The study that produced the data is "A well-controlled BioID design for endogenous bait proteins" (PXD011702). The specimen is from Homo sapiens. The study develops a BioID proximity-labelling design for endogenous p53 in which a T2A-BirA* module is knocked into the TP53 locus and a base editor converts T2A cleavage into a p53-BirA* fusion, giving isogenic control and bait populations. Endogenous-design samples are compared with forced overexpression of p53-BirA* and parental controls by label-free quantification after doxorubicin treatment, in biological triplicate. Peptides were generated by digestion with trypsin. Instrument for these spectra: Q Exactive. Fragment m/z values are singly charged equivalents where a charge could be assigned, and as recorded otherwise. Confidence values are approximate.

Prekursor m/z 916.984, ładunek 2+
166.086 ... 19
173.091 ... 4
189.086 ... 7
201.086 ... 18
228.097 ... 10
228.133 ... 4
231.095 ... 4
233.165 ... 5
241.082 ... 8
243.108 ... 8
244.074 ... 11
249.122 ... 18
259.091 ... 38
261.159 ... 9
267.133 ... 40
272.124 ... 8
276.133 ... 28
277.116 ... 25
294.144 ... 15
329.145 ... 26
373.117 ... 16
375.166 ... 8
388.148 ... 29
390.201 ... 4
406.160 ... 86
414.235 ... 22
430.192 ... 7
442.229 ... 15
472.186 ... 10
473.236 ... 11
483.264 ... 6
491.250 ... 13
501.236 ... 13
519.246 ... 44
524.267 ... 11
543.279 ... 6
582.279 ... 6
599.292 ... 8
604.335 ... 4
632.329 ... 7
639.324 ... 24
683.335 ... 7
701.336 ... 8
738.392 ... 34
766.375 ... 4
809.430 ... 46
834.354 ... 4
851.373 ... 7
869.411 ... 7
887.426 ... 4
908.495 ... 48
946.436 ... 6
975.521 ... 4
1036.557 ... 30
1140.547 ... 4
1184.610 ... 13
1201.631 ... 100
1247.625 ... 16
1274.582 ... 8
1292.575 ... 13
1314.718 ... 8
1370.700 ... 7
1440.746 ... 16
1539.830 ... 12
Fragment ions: y(1) +F (166.086); y(2) +Q (294.144); y(10) (1201.631); y(11) +I (1314.718); b(2) +EE (259.091); b(3) +F (406.160); b(4) +L (519.246); b(5) +I (632.329); b(12) (1440.746); b(13) +V (1539.830); y(2)-H2O (276.133); y(2)-NH3 (277.116); y(10)-NH3 (1184.610); b(2)-H2O (241.082); b(3)-H2O (388.148); b(4)-H2O (501.236); a(2) (231.095); a(4) (491.250); a(5) (604.335); int. QV (228.133); int. FL-CO (233.165); int. FL (261.159); int. EFL (390.201); int. PIYHQ (639.324); int. PIYHQV (738.392)
Candidate peptides:
#1 EEFLIPIYHQVAVQF (0.99)
Modifications: none; Elemental formula: C89H129N19O23; Theoretical neutral mass: 1831.9509 Da; Bond coverage: 7 of 14; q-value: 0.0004; Source protein: Acetyl-CoA carboxylase 1 (ACACA, Q13085); Organism: Homo sapiens; Measured neutral mass: 1831.953 Da; Termini: one end was not made by the enzyme; Order not shown by the fragments: P6-A12